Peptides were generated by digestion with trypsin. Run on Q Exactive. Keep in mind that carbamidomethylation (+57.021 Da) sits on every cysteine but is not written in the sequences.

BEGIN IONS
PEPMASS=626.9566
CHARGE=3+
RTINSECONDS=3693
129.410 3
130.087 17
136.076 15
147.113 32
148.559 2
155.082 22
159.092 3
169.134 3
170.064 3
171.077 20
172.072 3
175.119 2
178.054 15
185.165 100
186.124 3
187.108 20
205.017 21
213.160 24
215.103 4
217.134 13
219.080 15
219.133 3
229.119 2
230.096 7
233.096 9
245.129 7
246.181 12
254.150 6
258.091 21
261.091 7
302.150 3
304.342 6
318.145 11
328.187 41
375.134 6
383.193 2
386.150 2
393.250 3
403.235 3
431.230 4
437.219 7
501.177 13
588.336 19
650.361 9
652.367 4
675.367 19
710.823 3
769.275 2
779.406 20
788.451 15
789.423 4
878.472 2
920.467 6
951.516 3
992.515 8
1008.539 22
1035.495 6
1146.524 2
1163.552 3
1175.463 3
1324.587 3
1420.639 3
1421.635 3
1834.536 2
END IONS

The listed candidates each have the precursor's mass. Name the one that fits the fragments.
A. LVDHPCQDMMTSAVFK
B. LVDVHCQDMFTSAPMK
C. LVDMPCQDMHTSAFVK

Answer C: LVDMPCQDMHTSAFVK. The matched b and y ions number 5 for A, 3 for B and 12 for C.

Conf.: 0.99
What each peak is:
130.087: y1-NH3+
147.113: y1+
185.165: a2+
213.160: b2+
246.181: y2+
328.187: b3+
375.134: QDM internal
386.150: PCQ internal
393.250: y3+
501.177: PCQD internal
652.367: y6+
710.823: y12++
769.275: PCQDMH internal
789.423: y7+
920.467: y8+
1035.495: y9+
1146.524: y10-NH3+
1163.552: y10+
1420.639: y12+
1421.635: y12+ isotope